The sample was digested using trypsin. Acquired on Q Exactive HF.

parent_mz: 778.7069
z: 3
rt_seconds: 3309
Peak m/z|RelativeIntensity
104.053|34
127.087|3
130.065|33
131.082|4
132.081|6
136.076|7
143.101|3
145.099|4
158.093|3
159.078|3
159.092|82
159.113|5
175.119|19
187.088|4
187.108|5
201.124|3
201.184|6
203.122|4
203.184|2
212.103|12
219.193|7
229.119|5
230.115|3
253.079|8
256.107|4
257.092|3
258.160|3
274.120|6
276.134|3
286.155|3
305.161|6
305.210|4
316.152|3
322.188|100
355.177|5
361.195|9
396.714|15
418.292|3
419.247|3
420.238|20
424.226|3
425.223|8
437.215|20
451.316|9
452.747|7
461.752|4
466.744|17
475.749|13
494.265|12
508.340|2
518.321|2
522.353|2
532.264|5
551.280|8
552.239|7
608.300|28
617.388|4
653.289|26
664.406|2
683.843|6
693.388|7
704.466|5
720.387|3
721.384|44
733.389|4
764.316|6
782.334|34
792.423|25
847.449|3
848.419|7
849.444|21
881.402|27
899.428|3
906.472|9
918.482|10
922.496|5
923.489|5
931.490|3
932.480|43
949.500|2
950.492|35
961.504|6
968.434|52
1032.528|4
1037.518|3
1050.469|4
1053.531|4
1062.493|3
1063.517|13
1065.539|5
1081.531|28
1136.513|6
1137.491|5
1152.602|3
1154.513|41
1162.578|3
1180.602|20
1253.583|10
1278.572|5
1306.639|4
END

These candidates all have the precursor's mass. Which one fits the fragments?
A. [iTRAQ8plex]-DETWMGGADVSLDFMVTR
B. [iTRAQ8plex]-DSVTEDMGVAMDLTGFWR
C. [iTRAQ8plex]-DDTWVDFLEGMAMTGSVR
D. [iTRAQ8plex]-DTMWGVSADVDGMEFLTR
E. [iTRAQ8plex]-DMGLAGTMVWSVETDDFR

E: [iTRAQ8plex]-DMGLAGTMVWSVETDDFR. The b and y ion matches total 2 for A, 3 for B, 2 for C, 5 for D and 19 for E.

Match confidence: almost certain
Assignments:
* 175.119 = y1+ +R
* 322.188 = y2+ +F
* 437.215 = y3+ +D
* 552.239 = y4+ +D
* 653.289 = y5+ +T
* 782.334 = y6+ +E
* 881.402 = y7+ +V
* 968.434 = y8+ +S
* 1154.513 = y9+ +W
* 1253.583 = y10+ +V
* 420.238 = b1+ +[iTRAQ8plex]-D
* 551.280 = b2+ +M
* 608.300 = b3+ +G
* 721.384 = b4+ +L
* 792.423 = b5+ +A
* 849.444 = b6+ +G
* 950.492 = b7+ +T
* 1081.531 = b8+ +M
* 1180.602 = b9+ +V
* 158.093 = y1-NH3+
* 305.161 = y2-NH3+
* 764.316 = y6-H2O+
* 1137.491 = y9-NH3+
* 932.480 = b7-H2O+
* 1063.517 = b8-H2O+
* 693.388 = a4+
* 922.496 = a7+
* 1053.531 = a8+
* 1152.602 = a9+
* 131.082 = GT-CO internal
* 159.078 = GT internal
* 159.113 = SV-CO internal
* 187.108 = SV internal
* 201.124 = VE-CO internal
* 212.103 = AGT-H2O internal
* 229.119 = VE internal
* 230.115 = AGT internal
* 256.107 = WS-H2O internal
* 258.160 = VW-CO internal
* 274.120 = WS internal
* 286.155 = VW internal
* 316.152 = SVE internal
* 104.053 = immonium M
* 159.092 = immonium W
* 305.210 = whole tag